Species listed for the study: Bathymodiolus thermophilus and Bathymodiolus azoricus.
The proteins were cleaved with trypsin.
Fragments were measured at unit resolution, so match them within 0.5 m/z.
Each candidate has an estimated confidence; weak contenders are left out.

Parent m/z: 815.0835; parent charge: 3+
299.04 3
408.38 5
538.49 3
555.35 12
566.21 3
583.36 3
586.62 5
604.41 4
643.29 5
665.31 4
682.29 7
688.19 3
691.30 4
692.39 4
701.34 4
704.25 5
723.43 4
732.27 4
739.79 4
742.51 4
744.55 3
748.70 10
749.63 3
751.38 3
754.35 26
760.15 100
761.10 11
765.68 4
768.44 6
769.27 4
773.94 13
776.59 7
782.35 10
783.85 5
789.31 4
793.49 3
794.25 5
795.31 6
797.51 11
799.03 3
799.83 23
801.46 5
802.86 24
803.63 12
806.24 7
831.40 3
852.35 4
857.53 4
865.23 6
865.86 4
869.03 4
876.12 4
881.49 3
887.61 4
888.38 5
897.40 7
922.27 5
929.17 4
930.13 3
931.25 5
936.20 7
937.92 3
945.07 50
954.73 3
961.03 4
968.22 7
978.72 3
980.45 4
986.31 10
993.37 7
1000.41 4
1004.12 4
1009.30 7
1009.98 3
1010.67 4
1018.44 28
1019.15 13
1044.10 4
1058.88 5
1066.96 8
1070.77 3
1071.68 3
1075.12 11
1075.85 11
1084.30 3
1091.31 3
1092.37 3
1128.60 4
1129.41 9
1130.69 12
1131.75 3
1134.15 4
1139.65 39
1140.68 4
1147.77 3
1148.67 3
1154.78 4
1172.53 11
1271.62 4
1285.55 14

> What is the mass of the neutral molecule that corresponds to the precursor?
Computed: 2442.229 Da. Method: (m/z − 1.00728) × 3.

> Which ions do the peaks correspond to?
555.35 [y(4)] | 583.36 [b(5)] | 682.29 [b(6)] | 773.94 [b(13)++] | 782.35 [y(6)] | 797.51 [b(7)] | 897.40 [y(7)] | 945.07 [b(16)++] | 1018.44 [b(17)++] | 1066.96 [b(18)-H2O++ or b(18)-NH3++] | 1075.85 [b(18)++] | 1130.69 [b(19)-H2O++] | 1139.65 [b(19)++] | 1172.53 [b(10)] | 1271.62 [y(10)] | 1285.55 [b(11)]

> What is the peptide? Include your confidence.
QNQVLVDDFLLNFDNLFNKF
Chance of being right: 99%
Competing matches: none in contention